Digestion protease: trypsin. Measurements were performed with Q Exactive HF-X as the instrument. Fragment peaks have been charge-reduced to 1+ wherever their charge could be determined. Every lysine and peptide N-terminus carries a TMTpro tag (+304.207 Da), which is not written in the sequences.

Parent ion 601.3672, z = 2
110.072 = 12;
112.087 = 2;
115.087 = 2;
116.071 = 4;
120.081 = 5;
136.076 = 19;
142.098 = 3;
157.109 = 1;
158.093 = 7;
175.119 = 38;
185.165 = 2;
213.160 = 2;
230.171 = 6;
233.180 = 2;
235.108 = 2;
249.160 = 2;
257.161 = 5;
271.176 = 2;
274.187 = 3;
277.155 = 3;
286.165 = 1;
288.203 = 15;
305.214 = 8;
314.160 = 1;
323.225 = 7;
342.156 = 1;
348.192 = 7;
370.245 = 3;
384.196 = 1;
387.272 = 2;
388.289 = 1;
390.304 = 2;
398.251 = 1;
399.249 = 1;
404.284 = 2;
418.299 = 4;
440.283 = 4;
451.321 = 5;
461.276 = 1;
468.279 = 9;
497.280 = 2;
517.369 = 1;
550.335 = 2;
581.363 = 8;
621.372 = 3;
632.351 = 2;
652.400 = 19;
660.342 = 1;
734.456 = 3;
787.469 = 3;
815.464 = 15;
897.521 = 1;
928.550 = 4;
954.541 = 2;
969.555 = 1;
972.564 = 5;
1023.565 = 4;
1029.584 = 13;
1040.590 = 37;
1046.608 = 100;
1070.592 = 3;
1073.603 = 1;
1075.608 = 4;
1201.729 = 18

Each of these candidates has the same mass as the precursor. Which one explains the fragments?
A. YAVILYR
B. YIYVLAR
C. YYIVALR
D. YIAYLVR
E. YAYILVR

Option D, YIAYLVR. Matched b and y ions stand at 3 for A, 5 for B, 4 for C, 11 for D and 7 for E.

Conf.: almost certain
Matched peaks: 175.12 (y1); 274.19 (y2); 387.27 (y3); 550.34 (y4); 621.37 (y5); 734.46 (y6); 468.28 (b1); 581.36 (b2); 652.40 (b3); 815.46 (b4); 928.55 (b5); 157.11 (y1-H2O); 158.09 (y1-NH3); 257.16 (y2-NH3); 370.25 (y3-NH3); 440.28 (a1); 787.47 (a4); 1201.73 (parent); 348.19 (IAY internal); 461.28 (IAYL internal); 112.09 (R-NH3 immonium); 136.08 (Y immonium); 305.21 (intact tag)